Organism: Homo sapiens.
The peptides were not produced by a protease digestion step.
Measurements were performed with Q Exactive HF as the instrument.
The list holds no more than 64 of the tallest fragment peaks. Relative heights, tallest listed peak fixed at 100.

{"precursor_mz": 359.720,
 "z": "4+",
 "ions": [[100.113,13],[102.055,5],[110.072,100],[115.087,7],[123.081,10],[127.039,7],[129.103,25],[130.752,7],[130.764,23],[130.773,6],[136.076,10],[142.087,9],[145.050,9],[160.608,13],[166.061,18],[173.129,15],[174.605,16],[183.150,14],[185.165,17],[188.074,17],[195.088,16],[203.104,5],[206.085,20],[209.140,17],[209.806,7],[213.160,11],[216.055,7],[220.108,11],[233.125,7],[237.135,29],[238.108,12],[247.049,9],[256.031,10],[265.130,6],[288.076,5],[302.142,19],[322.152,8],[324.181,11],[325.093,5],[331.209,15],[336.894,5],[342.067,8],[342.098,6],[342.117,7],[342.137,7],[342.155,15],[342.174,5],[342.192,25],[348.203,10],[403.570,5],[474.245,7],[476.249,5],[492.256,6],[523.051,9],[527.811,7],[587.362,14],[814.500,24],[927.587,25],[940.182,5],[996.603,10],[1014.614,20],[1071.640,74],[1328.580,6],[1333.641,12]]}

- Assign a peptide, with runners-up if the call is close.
  KVHGSLARAGKVRG [99%]

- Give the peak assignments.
  331.21	y3
587.36	y6
814.50	y8
927.59	y9
1014.61	y10
1071.64	y11
403.57	y12 3+
996.60	y10-H2O
527.81	y11-NH3 2+
348.20	b3-NH3
174.61	b3-NH3 2+
492.26	b5-NH3
110.07	imm. H

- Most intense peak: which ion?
  The m/z 110.072 peak is imm. H, meaning the immonium ion of histidine.

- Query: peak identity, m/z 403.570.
  m/z: 403.570 | Ion: y12 3+ | Description: the last 12 residues (HGSLARAGKVRG), charge 3+

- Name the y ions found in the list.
  y3, y6, y8, y9, y10, y11 and y12.

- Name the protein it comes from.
  Ubiquitin-like FUBI-ribosomal protein eS30 fusion protein (FAU, P62861), residues 75 to 88.